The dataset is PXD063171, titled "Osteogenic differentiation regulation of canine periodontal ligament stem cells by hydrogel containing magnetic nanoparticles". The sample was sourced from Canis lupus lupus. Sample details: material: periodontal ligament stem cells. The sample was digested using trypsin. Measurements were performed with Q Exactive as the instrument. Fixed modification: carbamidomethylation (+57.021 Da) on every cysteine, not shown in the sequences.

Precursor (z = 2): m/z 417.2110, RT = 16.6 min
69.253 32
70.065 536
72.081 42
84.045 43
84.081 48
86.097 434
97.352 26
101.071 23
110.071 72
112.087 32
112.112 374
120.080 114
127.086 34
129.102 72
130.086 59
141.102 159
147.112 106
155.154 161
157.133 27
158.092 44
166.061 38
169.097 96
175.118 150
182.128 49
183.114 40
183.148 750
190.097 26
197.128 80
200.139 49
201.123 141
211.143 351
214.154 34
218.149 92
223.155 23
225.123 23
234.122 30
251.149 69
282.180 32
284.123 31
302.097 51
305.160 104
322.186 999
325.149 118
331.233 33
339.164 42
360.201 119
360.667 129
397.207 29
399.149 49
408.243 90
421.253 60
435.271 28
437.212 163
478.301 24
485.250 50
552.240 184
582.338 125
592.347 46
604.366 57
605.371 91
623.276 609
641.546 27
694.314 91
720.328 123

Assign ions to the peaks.
322.186 (y2); 183.148 (a2); 623.276 (y5); 70.065 (immonium P); 86.097 (immonium L/I); 211.143 (b2); 437.212 (y3); 175.118 (y1); 360.667 (y6++); 720.328 (y6); 120.080 (immonium F); 305.160 (y2-NH3); 302.097 (internal EGD); 399.149 (internal PEGD); 158.092 (y1-NH3); 84.045 (immonium E-H2O); 112.087 (immonium R-NH3); 284.123 (internal PEG); 397.207 (b4)

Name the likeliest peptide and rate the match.
LPEGDFR
Probability: 0.98